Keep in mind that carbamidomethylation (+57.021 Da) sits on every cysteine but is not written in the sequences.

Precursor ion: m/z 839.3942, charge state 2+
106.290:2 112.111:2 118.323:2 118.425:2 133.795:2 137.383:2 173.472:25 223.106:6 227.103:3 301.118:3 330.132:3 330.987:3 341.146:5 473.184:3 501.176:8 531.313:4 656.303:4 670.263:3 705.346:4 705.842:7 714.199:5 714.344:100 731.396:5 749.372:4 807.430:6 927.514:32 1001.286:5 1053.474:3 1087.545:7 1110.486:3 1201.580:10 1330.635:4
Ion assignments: y5 (531.313), y7 +AE (731.396), y9 +PV (927.514), y10 +C (1087.545), y11 +N (1201.580), y12 +E (1330.635), y13(2+) +P (714.344), y13-H2O(2+) (705.346), a2 (223.106), internal-PE (227.103), internal-EAE (330.132), internal-PEN (341.146), internal-PENC (501.176), y13-H2O(2+) isotope (705.842)
Top candidate: SYPENCPVAEAEALK
Confidence in the match: high
Molecular formula: C72H112N18O26S
Theoretical neutral mass: 1676.7716 Da
Mass error: +1.3 ppm
Cleavages seen: 7 of 14
Observed mass: 1676.774 Da
Termini: one end was not made by the enzyme

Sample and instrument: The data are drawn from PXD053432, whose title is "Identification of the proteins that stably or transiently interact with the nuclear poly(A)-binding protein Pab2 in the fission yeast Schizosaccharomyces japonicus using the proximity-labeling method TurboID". Taxon: Schizosaccharomyces japonicus. Experimental condition: material: vegetative cells; genotype: Pab2-TurboID fusion; treatment: bait: Pab2-TurboID proximity labeling; extract: streptavidin enrichment of biotinylated proteins. The sample was digested using trypsin. The measurements used Orbitrap Fusion as the mass spectrometer and HCD for fragmentation.